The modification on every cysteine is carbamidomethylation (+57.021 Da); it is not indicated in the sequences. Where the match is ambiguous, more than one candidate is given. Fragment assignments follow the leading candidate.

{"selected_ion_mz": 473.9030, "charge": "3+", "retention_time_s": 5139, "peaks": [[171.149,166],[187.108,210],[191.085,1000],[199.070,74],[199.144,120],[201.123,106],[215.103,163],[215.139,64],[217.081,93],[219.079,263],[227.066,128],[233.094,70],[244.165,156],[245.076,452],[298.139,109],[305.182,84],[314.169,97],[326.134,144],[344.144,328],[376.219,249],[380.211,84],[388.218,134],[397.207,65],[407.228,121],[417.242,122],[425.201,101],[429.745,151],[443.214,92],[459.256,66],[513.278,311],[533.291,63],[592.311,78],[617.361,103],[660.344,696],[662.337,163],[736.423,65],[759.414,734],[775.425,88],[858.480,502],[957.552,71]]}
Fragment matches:
- y3 +GTK, 305.182
- y4 +A, 376.219
- y5 +H, 513.278
- y6 +F, 660.344
- y7 +V, 759.414
- y7^2, 380.211
- y8 +V, 858.480
- y8^2, 429.745
- y9 +V, 957.552
- b2 +SM, 219.079
- y11-H2O^2, 592.311
- a2, 191.085
- internal-VV-CO, 171.149
- internal-DV-CO, 187.108
- internal-VV, 199.144
- internal-DV, 215.103
- internal-ED-CO, 217.081
- internal-ED-H2O, 227.066
- internal-ED, 245.076
- internal-DVV, 314.169
- internal-EDV-H2O, 326.134
- internal-EDV, 344.144
- internal-EDVV, 443.214
Peptide matches:
#1 SMEDVVVFHAGTK, very high, 99%
Modified residues: none
Calculated mass: 1418.6864 Da
Intensity explained: 79%
Protein match: Phosphoribosylamine--glycine ligase (purD, O66949)
Measured neutral mass: 1418.687 Da
Order taken from the database: S1-M2, E3-D4, G11-K13

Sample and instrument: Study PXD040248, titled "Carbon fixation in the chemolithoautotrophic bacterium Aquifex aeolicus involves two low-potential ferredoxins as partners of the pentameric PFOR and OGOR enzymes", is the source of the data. Material from Aquifex aeolicus was analysed. Sample details: strain: VF5; material: cells; medium: SME mineral medium with thiosulfate under H2/CO2; time: late exponential phase; extract: total protein extract (5% SDS), S-Trap digestion. The proteins were cleaved with trypsin. Mass spectrometer: Q Exactive. Fragmentation method: HCD.